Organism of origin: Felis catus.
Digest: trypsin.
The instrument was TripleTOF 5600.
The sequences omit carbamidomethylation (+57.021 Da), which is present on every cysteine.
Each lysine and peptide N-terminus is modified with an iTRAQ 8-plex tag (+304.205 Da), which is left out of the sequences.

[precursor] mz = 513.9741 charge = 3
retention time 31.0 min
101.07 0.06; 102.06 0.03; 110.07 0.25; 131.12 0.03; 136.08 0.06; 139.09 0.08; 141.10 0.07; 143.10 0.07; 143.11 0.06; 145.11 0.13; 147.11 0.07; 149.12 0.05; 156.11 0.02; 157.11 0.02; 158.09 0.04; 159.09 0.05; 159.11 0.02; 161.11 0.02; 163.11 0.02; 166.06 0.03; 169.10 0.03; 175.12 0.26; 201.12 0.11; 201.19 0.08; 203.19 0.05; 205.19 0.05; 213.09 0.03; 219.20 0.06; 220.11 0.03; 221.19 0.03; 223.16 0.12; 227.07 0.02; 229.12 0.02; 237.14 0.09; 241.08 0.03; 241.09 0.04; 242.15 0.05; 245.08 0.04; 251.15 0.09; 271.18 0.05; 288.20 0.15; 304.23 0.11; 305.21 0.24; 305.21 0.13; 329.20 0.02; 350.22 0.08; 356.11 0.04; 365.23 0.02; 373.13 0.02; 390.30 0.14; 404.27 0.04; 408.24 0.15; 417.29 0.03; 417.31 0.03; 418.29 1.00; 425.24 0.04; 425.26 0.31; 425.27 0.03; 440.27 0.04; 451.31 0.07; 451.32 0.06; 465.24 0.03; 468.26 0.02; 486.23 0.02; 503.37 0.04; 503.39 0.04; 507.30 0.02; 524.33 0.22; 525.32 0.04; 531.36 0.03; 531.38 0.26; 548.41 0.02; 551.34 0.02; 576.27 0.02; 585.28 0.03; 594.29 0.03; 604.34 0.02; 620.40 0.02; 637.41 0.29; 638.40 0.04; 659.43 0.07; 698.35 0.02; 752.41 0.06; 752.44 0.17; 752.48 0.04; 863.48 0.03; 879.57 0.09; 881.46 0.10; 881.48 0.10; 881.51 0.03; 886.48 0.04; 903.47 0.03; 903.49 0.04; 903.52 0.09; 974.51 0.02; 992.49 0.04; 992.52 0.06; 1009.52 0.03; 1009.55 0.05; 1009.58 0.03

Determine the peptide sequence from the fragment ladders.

The neutral mass calculated from the precursor m/z 513.9741 and charge 3+ is 1538.900 Da.

The y series goes from the C-terminus, and its starting value is water plus a proton (19.018):
y1 175.12: +156.10 = R
y2 288.20: +113.08 = L/I
y3 425.26: +137.06 = H
y4 524.33: +99.07 = V
y5 637.41: +113.08 = L/I
y6 752.44: +115.03 = D
y7 881.48: +129.04 = E
y8 1009.55: +128.07 = Q
From the last y ion to the intact peptide (MH+): 530.36 = a gap consistent with L/I + L/I, after taking off the terminal +304.21

Reading the b ions from the N-terminus, with a proton (1.007) as the start:
b1 418.29: +417.28 = L/I with the terminal +304.21
b2 531.38: +113.09 = L/I
b3 659.43: +128.05 = Q

Calculated mass 1538.909 Da; matched peptide LLQEDLVHIR. The ladders do not distinguish L from I.

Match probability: 99%
Peaks accounted for:
175.12	y1
288.20	y2
425.26	y3
524.33	y4
637.41	y5
752.44	y6
881.48	y7
1009.55	y8
418.29	b1
531.38	b2
659.43	b3
903.52	b5
158.09	y1-NH3
271.18	y2-NH3
408.24	y3-NH3
507.30	y4-NH3
863.48	y7-H2O
992.52	y8-NH3
886.48	b5-NH3
390.30	a1
503.39	a2
201.12	internal DL-CO
227.07	internal ED-H2O
229.12	internal DL
237.14	internal VH
242.15	internal LQ
245.08	internal ED
251.15	internal HI
350.22	internal LVH
373.13	internal QED
465.24	internal DLVH
101.07	immonium Q
110.07	immonium H
305.21	tag ion